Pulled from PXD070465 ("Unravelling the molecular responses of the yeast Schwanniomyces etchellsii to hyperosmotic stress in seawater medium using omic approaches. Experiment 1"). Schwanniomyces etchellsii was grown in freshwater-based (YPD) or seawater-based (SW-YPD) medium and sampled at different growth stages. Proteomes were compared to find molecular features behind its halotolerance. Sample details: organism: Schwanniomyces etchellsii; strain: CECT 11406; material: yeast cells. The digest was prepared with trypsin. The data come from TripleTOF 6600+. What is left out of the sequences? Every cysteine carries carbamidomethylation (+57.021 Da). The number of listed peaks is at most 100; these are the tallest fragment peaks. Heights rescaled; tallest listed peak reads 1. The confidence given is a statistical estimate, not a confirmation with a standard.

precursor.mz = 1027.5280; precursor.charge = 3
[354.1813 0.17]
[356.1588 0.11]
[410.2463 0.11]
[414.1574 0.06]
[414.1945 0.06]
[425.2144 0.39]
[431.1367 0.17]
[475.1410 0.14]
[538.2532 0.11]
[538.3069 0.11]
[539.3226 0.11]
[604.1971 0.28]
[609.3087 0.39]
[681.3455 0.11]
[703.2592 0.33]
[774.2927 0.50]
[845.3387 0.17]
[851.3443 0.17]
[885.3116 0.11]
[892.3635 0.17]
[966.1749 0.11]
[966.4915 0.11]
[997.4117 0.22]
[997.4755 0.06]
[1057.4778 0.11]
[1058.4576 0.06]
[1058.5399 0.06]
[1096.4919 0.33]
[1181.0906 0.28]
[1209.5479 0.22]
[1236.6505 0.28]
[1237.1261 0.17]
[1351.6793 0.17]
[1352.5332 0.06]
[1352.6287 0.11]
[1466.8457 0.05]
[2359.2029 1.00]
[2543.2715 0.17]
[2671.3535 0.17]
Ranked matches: {"[+42.0106]-AAPQQALPDMSNAIVAQDEMGRPFIIVR": "about even"}
Observed mass: 3079.562 Da
Marked peaks:
425.2144 int. APQQ
538.2532 b5
609.3087 b6
1236.6505 y22++
2359.2029 y21
2543.2715 y23
2671.3535 y24